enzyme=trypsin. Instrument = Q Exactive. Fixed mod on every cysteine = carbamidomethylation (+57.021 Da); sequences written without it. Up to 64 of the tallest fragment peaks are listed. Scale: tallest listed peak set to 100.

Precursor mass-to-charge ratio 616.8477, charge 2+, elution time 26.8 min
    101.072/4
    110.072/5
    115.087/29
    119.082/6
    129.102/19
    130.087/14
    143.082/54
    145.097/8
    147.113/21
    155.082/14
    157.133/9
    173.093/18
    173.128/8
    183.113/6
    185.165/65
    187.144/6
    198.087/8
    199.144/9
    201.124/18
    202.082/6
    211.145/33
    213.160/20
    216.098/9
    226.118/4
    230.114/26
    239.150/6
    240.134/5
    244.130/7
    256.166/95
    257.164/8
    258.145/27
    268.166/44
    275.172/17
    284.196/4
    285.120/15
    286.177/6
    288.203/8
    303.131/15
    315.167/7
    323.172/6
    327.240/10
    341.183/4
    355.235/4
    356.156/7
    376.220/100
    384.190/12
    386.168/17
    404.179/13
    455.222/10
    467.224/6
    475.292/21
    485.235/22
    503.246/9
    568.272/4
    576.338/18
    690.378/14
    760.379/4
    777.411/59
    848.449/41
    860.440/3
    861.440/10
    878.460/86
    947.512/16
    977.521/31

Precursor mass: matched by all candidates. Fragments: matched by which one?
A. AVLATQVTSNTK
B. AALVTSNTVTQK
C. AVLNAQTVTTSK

Result: B, AALVTSNTVTQK. Matching the b and y ions to the spectrum gives 5 for A, 12 for B and 2 for C.

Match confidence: 0.95
Labelled peaks: y1 = 147.113 | y2 = 275.172 | y3 = 376.220 | y4 = 475.292 | y5 = 576.338 | y6 = 690.378 | y7 = 777.411 | y8 = 878.460 | y9 = 977.521 | b2 = 143.082 | b3 = 256.166 | b4 = 355.235 | y1-H2O = 129.102 | y1-NH3 = 130.087 | y2-H2O = 257.164 | y2-NH3 = 258.145 | y7-NH3 = 760.379 | y8-H2O = 860.440 | y8-NH3 = 861.440 | a2 = 115.087 | a4 = 327.240 | internal VT-CO = 173.128 | internal VT-H2O = 183.113 | internal LV-CO = 185.165 | internal NT-H2O = 198.087 | internal VT = 201.124 | internal SN = 202.082 | internal LV = 213.160 | internal NT = 216.098 | internal TQ = 230.114 | internal ALV = 284.196 | internal TSN-H2O = 285.120 | internal TSN = 303.131 | internal NTV = 315.167 | internal TSNT = 404.179 | imm. Q = 101.072